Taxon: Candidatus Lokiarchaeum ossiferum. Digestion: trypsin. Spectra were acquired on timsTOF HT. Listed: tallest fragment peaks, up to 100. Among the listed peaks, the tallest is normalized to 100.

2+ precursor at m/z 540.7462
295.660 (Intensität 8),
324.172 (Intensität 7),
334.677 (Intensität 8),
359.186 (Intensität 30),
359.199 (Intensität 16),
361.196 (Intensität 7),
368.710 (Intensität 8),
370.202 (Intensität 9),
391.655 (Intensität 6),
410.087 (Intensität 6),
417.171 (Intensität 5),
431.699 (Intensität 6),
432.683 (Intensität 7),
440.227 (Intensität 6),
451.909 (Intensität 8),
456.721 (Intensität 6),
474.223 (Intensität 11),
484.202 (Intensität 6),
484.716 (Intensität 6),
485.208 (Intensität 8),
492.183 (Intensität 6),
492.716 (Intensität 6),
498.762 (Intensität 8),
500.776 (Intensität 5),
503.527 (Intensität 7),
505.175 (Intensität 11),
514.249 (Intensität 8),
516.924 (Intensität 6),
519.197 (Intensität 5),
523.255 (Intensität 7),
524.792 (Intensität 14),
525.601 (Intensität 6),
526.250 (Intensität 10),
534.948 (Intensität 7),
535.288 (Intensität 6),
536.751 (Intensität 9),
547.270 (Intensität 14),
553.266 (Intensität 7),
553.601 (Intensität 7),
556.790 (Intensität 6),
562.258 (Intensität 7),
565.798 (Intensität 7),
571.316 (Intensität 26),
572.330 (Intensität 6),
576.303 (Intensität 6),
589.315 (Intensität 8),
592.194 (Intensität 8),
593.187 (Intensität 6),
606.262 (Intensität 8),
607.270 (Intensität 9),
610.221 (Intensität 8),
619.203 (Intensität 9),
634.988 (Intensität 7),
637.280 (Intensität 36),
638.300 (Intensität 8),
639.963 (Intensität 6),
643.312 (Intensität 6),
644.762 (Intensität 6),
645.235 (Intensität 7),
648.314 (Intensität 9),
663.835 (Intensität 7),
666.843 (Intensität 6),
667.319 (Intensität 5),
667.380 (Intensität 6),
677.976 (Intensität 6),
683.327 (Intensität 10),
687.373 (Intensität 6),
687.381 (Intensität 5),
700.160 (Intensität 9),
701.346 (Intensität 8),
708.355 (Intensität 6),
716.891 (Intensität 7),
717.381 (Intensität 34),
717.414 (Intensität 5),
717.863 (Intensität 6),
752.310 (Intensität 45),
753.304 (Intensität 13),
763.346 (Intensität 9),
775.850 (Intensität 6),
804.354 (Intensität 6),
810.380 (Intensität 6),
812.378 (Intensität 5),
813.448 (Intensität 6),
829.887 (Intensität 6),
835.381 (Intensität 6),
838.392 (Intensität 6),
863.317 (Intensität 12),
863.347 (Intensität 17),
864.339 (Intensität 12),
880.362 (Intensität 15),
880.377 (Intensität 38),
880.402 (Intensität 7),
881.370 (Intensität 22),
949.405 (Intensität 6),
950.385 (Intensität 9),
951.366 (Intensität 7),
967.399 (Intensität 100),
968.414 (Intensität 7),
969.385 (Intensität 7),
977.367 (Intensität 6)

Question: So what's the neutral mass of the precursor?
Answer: Applying (m/z − 1.00728) × 2 yields 1079.478 Da.

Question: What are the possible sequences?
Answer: LSQDYDPDK [high, 99%]

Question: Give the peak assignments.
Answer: 967.40 = y8; 752.31 = y6; 637.28 = y5; 863.35 = y7-NH3; 880.36 = y7; 474.22 = y4; 607.27 = b5; 484.20 = y8 2+

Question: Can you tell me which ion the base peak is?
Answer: The ion y8 gives the peak at m/z 967.399; it corresponds to the last 8 residues (SQDYDPDK), charge 1+.

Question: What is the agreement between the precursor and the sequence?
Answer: The mass error is +0.7 ppm, as the calculated m/z is 540.7458.